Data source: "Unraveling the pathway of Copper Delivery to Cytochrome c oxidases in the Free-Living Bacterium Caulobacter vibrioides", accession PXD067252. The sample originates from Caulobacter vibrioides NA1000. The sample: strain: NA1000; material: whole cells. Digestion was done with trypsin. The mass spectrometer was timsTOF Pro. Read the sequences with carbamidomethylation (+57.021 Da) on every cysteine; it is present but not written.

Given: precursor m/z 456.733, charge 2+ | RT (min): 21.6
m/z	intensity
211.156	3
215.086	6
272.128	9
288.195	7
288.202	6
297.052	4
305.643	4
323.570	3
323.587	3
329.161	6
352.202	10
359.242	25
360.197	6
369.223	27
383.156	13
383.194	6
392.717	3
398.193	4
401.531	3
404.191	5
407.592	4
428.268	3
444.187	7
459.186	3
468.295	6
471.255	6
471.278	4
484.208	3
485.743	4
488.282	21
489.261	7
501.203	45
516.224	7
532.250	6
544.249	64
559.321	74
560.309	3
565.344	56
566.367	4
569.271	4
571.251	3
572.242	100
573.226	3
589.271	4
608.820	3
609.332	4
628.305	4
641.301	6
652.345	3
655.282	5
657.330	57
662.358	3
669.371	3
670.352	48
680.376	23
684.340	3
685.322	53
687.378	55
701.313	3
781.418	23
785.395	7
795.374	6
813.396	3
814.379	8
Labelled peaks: 369.223 [y3], 468.295 [y4], 565.344 [y5], 680.376 [y6], 781.418 [y7], 544.249 [b5], 641.301 [b6], 352.202 [y3-17], 662.358 [y6-18], 215.086 [b2-18]
Peptide call: MTDPVPPR 99%
Formula: C39H65N11O12S; Calculated mass: 911.4535 Da; Explained intensity: 24%; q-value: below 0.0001; From protein: 6,7-dimethyl-8-ribityllumazine synthase 1 (ribH1, Q9A9S4); Protein positions: 1-8; Taxon: Caulobacter vibrioides; Observed mass: 911.451 Da; Order not fixed by the main ion series: P7-R8